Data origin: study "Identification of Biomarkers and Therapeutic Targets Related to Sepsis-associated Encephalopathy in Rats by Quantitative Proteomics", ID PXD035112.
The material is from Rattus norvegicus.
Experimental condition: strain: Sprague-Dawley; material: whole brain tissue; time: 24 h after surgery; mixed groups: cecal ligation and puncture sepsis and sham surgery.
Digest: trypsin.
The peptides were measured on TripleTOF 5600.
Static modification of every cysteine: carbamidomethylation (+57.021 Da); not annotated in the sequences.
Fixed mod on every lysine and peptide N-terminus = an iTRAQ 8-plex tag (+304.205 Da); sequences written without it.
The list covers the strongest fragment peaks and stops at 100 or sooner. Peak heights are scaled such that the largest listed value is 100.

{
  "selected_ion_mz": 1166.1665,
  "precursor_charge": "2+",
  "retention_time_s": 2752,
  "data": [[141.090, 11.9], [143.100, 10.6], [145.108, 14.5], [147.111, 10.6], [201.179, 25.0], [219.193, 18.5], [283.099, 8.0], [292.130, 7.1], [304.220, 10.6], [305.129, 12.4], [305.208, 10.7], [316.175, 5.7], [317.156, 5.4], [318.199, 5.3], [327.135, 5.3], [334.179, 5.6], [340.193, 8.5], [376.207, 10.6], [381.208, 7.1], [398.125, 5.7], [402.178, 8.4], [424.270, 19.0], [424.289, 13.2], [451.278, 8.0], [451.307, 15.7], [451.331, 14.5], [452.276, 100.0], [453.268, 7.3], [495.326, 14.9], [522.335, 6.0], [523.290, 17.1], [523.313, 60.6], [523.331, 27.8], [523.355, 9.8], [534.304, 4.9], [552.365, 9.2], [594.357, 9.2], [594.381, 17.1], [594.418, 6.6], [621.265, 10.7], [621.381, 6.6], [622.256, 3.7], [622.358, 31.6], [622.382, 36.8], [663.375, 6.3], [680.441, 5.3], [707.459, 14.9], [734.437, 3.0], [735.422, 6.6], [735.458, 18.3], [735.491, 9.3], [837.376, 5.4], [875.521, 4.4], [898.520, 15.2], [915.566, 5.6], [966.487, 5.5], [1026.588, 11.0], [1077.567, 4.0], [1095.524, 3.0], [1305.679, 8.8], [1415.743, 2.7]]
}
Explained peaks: y1 (451.307) | y2 (552.365) | y6 (966.487) | y9 (1305.679) | b1 (452.276) | b2 (523.313) | b3 (622.382) | b4 (735.458) | b5 (898.520) | b6 (1026.588) | y10-H2O (1415.743) | a1 (424.289) | a2 (495.326) | a3 (594.381) | tag ion (305.208)
Proposed sequence: FAVLYQPLEGNDQTK
Match probability: 99%
Monoisotopic mass: 2330.2732 Da
Backbone bonds with an ion: 9 of 14
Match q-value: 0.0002
Protein: Receptor-type tyrosine-protein phosphatase zeta (Ptprz1, Q62656)
Location: 346-360
Order taken from the database: P7-E9, G10-Q13